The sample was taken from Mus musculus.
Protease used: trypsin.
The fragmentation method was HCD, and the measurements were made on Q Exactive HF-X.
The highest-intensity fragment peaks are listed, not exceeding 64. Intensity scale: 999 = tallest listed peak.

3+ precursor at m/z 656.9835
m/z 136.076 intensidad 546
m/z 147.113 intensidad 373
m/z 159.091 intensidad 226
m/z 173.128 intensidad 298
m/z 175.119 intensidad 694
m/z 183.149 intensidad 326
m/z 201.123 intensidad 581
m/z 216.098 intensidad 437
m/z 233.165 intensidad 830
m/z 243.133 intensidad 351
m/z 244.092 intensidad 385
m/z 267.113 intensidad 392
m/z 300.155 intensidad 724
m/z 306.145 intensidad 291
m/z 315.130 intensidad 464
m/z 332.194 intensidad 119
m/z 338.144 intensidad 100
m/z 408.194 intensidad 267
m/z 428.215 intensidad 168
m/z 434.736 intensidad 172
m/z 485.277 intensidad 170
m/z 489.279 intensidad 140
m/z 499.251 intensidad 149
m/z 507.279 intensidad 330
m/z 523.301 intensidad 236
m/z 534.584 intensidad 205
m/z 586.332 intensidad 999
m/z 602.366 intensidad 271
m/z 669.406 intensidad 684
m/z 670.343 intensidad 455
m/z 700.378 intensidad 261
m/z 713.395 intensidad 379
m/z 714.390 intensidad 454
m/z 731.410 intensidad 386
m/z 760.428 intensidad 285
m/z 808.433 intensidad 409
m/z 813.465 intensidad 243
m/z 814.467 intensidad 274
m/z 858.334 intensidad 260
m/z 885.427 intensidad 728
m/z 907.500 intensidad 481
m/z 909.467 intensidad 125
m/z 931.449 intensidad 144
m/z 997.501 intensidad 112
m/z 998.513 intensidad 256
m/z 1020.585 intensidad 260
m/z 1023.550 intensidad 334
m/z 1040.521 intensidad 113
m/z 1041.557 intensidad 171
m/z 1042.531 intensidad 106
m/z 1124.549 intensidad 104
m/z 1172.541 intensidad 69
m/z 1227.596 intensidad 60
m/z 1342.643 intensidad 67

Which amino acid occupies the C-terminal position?
Lysine (K).

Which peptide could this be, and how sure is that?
{"NEALAEDDLLSQYSSVSK": "99%"}

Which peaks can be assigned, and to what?
136.076: Y immonium, 147.113: y1+, 216.098: a2+, 244.092: b2+, 315.130: b3+, 428.215: b4+, 499.251: b5+, 507.279: y5+, 670.343: y6+, 858.334: b8+, 885.427: y8+, 998.513: y9+